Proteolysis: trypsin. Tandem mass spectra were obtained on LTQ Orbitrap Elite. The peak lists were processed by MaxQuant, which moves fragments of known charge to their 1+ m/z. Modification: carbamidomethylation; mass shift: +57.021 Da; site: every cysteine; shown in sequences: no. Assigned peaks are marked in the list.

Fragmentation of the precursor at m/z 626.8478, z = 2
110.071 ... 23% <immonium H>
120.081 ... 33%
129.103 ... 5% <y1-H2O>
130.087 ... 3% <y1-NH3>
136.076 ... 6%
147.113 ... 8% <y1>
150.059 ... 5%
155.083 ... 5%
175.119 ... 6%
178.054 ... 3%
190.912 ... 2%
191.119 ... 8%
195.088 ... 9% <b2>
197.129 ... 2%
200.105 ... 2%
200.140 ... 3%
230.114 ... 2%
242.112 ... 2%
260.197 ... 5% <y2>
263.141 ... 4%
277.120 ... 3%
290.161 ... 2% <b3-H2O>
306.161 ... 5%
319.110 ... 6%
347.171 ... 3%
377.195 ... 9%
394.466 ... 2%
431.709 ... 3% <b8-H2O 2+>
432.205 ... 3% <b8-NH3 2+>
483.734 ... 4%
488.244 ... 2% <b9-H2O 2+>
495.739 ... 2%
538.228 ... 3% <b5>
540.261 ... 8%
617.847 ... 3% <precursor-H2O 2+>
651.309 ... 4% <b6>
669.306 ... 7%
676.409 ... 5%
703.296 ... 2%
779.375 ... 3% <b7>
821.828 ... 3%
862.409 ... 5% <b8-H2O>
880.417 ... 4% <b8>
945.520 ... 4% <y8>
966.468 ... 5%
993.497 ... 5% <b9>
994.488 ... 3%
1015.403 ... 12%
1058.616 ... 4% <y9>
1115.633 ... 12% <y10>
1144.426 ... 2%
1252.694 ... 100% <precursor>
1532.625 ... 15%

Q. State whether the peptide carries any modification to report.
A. No, none.

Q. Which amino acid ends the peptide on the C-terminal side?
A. K (lysine).

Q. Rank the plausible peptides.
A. HGLDDIQTLIK - 99%

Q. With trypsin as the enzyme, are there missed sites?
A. Missed sites: 0.

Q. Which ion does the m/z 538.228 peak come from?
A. The ion b5 gives the peak at m/z 538.228; it corresponds to the first 5 residues (HGLDD), charge 1+.

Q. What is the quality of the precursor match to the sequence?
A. The theoretical value, m/z 626.8484, yields a relative error of -1.0 ppm.